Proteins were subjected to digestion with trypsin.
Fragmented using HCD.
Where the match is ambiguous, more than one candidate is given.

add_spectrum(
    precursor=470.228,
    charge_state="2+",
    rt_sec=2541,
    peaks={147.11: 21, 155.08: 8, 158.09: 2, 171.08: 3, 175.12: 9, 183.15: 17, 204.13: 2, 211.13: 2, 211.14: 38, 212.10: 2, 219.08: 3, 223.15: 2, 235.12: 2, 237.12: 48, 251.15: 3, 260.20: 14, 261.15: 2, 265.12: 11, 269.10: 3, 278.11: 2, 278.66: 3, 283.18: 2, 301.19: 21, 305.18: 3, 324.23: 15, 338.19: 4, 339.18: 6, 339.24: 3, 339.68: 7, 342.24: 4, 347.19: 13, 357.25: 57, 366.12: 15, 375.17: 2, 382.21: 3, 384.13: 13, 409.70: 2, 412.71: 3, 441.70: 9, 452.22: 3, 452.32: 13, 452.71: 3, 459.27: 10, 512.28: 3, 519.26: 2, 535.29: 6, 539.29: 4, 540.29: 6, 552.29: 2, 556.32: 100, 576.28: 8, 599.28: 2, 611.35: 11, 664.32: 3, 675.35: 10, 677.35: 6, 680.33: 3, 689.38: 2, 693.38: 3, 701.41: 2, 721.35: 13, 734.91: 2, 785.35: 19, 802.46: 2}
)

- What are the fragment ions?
  y1	175.12
y4	459.27
y5	556.32
y5++	278.66
y6	693.38
y6++	347.19
y7++	412.71
b3	384.13
y1-NH3	158.09
y5-NH3	539.29
b3-H2O	366.12
a2	219.08
internal PGNL	382.21

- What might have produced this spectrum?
  DMHPGNLR [0.98]
Likely co-fragmented peptide: GPGEFM[Oxidation]GTK (2+), giving y1 147.11, b2 155.08, b3 212.10, y3 305.18, y4 452.22, y5 599.28, y7 785.35